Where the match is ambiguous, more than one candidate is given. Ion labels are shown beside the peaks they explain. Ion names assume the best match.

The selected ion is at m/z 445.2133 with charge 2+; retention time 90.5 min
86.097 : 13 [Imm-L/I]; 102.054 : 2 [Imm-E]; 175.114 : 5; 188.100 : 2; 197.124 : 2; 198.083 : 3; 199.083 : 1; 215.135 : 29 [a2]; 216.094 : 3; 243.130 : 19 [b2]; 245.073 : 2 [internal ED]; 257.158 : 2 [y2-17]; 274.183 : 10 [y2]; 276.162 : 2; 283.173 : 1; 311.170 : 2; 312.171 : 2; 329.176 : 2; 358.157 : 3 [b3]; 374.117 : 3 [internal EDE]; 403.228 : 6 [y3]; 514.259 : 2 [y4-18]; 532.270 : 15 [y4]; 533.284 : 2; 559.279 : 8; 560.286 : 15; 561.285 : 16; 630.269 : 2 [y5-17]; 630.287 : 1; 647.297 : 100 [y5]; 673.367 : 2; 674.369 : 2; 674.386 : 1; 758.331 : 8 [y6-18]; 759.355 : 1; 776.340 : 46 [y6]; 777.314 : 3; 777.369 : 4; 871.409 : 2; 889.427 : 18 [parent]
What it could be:
- LEDEEVR, 99%
Mods: none | Molecular formula: C36H60N10O16 | Theoretical neutral mass: 888.4189 Da | Organism: Helicobacter pylori | Order not shown by the fragments: V6-R7

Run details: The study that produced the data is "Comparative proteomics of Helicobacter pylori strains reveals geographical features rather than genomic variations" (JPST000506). Recorded for this sample: organism: Helicobacter pylori. Protease: trypsin.